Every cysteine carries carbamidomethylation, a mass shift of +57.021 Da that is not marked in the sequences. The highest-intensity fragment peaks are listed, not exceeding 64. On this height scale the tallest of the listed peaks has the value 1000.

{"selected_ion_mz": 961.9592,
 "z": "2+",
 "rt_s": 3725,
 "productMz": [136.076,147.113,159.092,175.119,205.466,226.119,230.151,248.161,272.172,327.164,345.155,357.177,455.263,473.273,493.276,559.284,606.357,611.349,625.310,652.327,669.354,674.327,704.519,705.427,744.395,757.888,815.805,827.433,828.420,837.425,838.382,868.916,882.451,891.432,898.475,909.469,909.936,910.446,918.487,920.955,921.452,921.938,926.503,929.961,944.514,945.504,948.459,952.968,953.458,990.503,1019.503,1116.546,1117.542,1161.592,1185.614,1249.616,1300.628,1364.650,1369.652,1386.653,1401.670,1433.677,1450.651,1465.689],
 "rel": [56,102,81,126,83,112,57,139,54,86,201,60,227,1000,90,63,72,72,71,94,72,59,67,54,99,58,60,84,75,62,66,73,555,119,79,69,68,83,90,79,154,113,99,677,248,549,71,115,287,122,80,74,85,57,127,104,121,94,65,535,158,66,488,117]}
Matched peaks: nothing assigned
Likeliest peptide: none found
Neutral mass: 1921.904 Da

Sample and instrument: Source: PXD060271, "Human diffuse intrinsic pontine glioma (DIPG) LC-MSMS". The sample was obtained from Homo sapiens. For digestion, trypsin was used. Fragmentation by HCD; spectra measured on Q Exactive HF.